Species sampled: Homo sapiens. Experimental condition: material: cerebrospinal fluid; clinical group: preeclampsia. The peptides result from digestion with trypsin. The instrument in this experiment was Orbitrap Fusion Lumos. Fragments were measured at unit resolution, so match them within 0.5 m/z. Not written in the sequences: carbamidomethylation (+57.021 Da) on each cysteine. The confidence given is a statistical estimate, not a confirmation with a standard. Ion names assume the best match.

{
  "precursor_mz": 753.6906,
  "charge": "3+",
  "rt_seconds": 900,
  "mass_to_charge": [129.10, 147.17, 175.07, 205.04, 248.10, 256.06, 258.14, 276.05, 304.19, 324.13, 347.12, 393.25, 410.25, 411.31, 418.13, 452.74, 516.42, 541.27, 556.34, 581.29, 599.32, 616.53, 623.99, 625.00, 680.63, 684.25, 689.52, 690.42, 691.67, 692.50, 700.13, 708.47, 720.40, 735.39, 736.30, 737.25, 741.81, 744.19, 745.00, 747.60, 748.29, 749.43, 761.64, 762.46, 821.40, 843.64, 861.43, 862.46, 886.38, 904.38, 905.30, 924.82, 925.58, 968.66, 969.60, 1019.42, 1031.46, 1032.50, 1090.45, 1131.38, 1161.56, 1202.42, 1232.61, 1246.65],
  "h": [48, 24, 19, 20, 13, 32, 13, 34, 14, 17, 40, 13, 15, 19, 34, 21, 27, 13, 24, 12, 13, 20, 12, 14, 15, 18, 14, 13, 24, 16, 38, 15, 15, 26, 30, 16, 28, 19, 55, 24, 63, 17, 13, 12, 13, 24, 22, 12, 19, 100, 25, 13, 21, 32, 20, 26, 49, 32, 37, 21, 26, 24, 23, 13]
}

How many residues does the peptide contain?
Length: 18 residues.

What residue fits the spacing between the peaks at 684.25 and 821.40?
Spacing 137.15 -> histidine (H), residue mass 137.06.

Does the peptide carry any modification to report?
Modifications to report: none.

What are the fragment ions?
y1: 175.07
b3: 324.13
b4 or y6²⁺: 411.31
y8²⁺: 516.42
y4: 556.34
y10²⁺: 623.99
y11²⁺: 680.63
y5: 684.25
y6: 821.40
y13²⁺ or b14-H2O²⁺: 843.64
y14²⁺: 924.82
y15²⁺: 968.66
y8: 1031.46
y8 M+1: 1032.50
y10: 1246.65

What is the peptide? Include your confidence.
EGHSYYYISKPIHQHEDR
How sure: very high

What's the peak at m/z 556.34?
It is y4 at m/z 556.34: the last 4 residues (HEDR), charge 1+.

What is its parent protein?
Ephrin-A1 (EFNA1, P20827), residues 122 to 139.